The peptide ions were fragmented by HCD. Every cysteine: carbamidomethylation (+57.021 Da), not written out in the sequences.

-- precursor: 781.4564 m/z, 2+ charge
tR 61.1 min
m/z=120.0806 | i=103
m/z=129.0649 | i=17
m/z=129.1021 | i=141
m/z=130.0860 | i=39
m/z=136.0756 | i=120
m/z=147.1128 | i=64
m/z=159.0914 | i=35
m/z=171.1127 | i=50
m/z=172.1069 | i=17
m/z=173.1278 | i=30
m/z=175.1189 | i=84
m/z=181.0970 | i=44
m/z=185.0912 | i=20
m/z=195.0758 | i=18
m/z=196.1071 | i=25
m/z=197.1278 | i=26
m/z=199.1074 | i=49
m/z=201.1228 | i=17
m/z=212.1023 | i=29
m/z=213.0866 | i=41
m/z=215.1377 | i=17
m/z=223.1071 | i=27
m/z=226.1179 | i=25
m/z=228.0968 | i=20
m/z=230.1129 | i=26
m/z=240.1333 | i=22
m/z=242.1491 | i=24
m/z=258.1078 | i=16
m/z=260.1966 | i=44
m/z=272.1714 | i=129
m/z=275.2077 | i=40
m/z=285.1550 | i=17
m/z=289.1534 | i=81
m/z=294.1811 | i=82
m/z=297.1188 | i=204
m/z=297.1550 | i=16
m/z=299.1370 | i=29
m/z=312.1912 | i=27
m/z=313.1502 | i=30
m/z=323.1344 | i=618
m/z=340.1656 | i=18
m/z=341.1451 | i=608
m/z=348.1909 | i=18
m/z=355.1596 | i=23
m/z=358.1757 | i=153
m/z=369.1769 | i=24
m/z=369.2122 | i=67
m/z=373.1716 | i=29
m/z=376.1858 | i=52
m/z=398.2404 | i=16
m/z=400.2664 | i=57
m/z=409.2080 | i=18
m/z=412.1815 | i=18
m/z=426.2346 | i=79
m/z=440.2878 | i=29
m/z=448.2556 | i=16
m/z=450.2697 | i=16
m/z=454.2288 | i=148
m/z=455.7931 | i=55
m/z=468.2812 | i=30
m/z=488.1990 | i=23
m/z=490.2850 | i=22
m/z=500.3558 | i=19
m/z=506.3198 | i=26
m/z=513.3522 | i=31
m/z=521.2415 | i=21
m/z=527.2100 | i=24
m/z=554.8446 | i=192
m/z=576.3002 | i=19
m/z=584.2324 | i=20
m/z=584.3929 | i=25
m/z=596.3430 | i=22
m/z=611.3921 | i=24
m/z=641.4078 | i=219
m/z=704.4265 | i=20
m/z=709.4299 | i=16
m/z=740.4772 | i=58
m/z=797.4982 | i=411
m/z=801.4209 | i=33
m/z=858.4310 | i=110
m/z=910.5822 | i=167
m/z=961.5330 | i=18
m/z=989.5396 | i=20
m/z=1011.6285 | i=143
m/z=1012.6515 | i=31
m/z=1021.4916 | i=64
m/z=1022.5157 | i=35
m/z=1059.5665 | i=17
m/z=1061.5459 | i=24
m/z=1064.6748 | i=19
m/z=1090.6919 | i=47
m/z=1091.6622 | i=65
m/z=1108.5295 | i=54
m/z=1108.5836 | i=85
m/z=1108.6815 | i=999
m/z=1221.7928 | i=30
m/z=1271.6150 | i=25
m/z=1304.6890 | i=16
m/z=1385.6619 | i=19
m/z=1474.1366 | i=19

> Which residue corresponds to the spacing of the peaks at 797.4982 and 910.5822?
The interval measures 113.0840 and matches leucine or isoleucine (L/I), residue mass 113.0841.

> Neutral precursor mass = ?
Applying (m/z − 1.00728) × 2 yields 1560.898 Da.

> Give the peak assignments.
175.1189 = y1; 272.1714 = y2; 400.2664 = y3; 513.3522 = y4; 584.3929 = y5; 641.4078 = y6; 740.4772 = y7; 797.4982 = y8; 910.5822 = y9; 455.7931 = y9²⁺; 1011.6285 = y10; 506.3198 = y10²⁺; 1108.6815 = y11; 554.8446 = y11²⁺; 611.3921 = y12²⁺; 213.0866 = b2; 341.1451 = b3; 454.2288 = b4; 1091.6622 = y11-NH3; 195.0758 = b2-H2O; 323.1344 = b3-H2O; 185.0912 = a2; 313.1502 = a3; 426.2346 = a4; 129.0649 = int(GA); 171.1127 = int(LG); 181.0970 = int(PT-H2O); 197.1278 = int(TL-H2O); 199.1074 = int(PT); 212.1023 = int(TQ-H2O); 215.1377 = int(TL); 230.1129 = int(TQ); 242.1491 = int(QL); 285.1550 = int(GVGA); 294.1811 = int(LPT-H2O); 312.1912 = int(LPT); 369.2122 = int(PTLG); 468.2812 = int(PTLGV)

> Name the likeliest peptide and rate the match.
(pyro)-QTQLPTLGVGALKPR
Certainty: 0.99
Lower-ranked matches: none